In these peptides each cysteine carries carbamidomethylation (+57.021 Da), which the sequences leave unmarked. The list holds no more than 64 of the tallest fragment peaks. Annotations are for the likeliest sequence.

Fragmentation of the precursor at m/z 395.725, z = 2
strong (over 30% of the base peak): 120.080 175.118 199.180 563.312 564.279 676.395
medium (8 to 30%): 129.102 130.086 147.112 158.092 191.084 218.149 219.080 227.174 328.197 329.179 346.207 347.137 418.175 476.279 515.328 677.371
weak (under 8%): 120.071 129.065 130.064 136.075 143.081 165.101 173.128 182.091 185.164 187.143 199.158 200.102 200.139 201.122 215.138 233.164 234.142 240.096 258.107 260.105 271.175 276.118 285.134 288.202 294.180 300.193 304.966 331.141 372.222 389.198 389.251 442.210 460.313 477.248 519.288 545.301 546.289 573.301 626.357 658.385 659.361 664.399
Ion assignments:
  147.11 y1
  218.15 y2
  346.21 y3
  477.25 y4
  564.28 y5
  227.17 b2
  573.30 b5
  129.10 y1-H2O
  130.09 y1-NH3
  200.14 y2-H2O
  201.12 y2-NH3
  328.20 y3-H2O
  329.18 y3-NH3
  199.18 a2
  331.14 internal-MQA
  347.14 internal-SMQ
  418.18 internal-SMQA
Sequence: LLSMQAK, confident, 99%
Formula: C34H63N9O10S
Monoisotopic mass: 789.4419 Da
Species: Mus musculus

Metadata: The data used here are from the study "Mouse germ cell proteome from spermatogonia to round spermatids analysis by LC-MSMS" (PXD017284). The origin of the sample is Mus musculus. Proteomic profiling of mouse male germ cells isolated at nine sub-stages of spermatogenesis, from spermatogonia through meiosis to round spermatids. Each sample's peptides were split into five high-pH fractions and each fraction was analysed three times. Sample details: material: male germ cells; fraction: fraction 5. Digested with trypsin. These are HCD spectra acquired on Q Exactive HF.